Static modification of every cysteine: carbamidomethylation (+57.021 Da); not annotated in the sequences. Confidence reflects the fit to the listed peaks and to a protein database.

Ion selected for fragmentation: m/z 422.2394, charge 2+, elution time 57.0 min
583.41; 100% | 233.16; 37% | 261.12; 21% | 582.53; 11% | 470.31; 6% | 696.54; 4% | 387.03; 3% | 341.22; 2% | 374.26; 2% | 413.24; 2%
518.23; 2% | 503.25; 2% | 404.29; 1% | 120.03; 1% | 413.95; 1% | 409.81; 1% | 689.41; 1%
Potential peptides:
#1 FILEGEK[Label:13C(6)15N(2)]: firm, 99%
Mods: a heavy SILAC label on K7 | Monoisotopic mass: 842.4629 Da | Error: +1.6 ppm | From protein: Proline--tRNA ligase (proS, A6QGG3) | Location: 385-391 | Precursor neutral mass: 842.464 Da
Annotated peaks: 583.41: y5; 233.16: a2; 261.12: b2; 470.31: y4; 696.54: y6; 341.22: y3; 374.26: b3; 689.41: b6

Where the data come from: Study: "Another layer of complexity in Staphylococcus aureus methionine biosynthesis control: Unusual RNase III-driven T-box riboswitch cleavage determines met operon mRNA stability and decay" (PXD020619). Material from Staphylococcus aureus subsp. aureus str. Newman was analysed. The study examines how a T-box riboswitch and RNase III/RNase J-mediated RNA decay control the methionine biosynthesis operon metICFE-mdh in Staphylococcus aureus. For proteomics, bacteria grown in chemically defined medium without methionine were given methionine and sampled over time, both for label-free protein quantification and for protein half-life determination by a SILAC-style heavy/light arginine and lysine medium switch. Digest: trypsin. The spectra were recorded with CID fragmentation. Fragment tolerance: 0.5 m/z.